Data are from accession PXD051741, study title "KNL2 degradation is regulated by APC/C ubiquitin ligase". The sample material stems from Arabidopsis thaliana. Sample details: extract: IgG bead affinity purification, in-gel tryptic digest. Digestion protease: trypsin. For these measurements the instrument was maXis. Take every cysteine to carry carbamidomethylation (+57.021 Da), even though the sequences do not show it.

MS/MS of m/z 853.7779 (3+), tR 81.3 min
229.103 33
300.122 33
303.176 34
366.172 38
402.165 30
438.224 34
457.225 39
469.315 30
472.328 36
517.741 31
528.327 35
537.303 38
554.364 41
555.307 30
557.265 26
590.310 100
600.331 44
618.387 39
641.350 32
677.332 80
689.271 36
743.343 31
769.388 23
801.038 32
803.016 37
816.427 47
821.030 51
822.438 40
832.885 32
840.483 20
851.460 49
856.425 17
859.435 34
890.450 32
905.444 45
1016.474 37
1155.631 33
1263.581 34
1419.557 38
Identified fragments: 517.741 y9 2+, 554.364 b5, 590.310 y5, 677.332 y6, 905.444 y8, 1016.474 y9-H2O
Top candidate: LDILVNAAAGNFLAAAEDLSPNGFR
Estimated probability: 40%
Not ruled out: IDILVNAAAGNFLAAAEDLSPNGFR, 15%
Mass alone cannot separate the I and L versions.
Precursor neutral mass: 2558.312 Da